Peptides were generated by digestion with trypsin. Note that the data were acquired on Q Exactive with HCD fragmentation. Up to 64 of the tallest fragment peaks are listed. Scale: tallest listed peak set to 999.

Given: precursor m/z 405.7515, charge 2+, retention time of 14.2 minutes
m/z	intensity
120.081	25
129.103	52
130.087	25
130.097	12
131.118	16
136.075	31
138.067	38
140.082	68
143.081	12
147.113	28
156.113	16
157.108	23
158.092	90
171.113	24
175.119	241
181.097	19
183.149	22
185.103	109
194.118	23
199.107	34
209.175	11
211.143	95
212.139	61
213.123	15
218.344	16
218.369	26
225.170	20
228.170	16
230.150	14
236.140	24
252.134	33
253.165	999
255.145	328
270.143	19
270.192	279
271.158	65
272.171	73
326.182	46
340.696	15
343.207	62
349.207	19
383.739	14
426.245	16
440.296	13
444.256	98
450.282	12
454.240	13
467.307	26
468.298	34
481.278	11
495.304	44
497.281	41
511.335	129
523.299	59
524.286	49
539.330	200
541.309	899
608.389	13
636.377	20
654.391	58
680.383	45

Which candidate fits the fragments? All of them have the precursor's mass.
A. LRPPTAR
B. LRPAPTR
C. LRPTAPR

Best fit: C
b and y ion matches: 7 for A, 7 for B and 10 for C.

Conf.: 0.99
Assigned peaks: 157.108 -> y(1)-H2O; 158.092 -> y(1)-NH3; 171.113 -> int. PT-CO; 175.119 -> y(1); 181.097 -> int. PT-H2O; 199.107 -> int. PT; 252.134 -> int. PTA-H2O; 253.165 -> b(2)-NH3; 255.145 -> y(2)-NH3; 270.143 -> int. PTA; 270.192 -> b(2); 271.158 -> y(5) 2+; 272.171 -> y(2); 326.182 -> y(3)-NH3; 340.696 -> y(6)-NH3 2+; 343.207 -> y(3); 349.207 -> y(6) 2+; 426.245 -> y(4)-H2O; 444.256 -> y(4); 450.282 -> b(4)-H2O; 511.335 -> a(5); 523.299 -> y(5)-H2O; 524.286 -> y(5)-NH3; 539.330 -> b(5); 541.309 -> y(5); 608.389 -> a(6); 636.377 -> b(6); 680.383 -> y(6)-NH3